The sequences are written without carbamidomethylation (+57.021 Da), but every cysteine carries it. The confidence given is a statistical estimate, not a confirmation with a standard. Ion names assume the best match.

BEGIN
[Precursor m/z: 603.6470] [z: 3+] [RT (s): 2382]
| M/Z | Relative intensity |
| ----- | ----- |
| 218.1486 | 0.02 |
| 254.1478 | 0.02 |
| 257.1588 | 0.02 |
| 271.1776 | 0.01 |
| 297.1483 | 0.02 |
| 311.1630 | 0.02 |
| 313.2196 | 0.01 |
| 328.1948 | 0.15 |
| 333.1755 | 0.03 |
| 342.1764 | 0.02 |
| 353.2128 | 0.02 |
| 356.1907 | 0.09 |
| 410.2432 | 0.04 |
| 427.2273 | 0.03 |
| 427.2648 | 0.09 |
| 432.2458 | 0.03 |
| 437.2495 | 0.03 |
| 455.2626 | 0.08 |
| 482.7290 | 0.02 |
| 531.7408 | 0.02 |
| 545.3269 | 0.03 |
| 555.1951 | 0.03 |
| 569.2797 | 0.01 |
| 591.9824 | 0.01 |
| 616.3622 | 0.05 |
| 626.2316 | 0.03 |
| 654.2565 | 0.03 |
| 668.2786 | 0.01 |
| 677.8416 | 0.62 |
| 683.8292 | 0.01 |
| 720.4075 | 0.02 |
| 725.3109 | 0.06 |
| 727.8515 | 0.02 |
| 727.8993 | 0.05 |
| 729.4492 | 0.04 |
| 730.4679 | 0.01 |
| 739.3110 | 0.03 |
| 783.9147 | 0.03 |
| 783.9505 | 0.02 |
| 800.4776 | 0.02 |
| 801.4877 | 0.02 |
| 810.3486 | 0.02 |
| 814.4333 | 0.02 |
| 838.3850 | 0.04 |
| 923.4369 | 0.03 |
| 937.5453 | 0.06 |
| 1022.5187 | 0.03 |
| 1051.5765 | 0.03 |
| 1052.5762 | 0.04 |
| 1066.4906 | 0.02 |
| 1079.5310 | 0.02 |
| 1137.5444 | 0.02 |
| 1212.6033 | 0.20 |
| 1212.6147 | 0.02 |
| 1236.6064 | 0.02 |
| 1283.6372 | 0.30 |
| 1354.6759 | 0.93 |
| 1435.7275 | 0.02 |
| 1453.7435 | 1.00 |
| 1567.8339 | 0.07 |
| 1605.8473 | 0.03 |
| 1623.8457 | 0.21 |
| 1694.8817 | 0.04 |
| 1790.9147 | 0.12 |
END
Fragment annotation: y2 = 218.1486; y3 = 333.1755; y4 = 432.2458; y5 = 545.3269; y6 = 616.3622; y7 = 729.4492; y8 = 800.4776; y9 = 937.5453; y10 = 1052.5762; y11 = 1212.6033; y12 = 1283.6372; y13 = 1354.6759; y13^2 = 677.8416; y14 = 1453.7435; y15^2 = 783.9147; y16 = 1623.8457; y17 = 1694.8817; b5 = 356.1907; b6 = 455.2626; y14-H2O = 1435.7275; y16-H2O = 1605.8473; b6-H2O = 437.2495; b12-H2O^2 = 531.7408; a5 = 328.1948; a6 = 427.2648
Sequence: GGAGLVAACDHALALVDAK
Chance of being right: 99%
Lower-ranked matches: none found
Mods: only the fixed ones; Theoretical neutral mass: 1807.9251 Da; Precursor mass error: -3.3 ppm; Cleavages seen: 16 of 18; Protein: Methylglutaconyl-CoA hydratase (CCNA_02251, A0A0H3CA75); Neutral mass: 1807.919 Da; Peptide ends: one end was not made by the enzyme; Residues whose order the peaks leave open: A18-K19

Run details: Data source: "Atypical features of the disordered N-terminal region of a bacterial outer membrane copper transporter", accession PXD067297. Sample from Caulobacter vibrioides NA1000. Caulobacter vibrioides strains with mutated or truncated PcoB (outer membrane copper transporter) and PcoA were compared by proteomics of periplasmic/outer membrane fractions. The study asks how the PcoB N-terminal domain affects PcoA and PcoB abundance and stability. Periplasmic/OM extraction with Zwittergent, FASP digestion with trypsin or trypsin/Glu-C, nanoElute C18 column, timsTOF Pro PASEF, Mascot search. Recorded for this sample: strain: NA1000; medium: PYE. The proteins were cleaved with trypsin. Recorded on timsTOF Pro.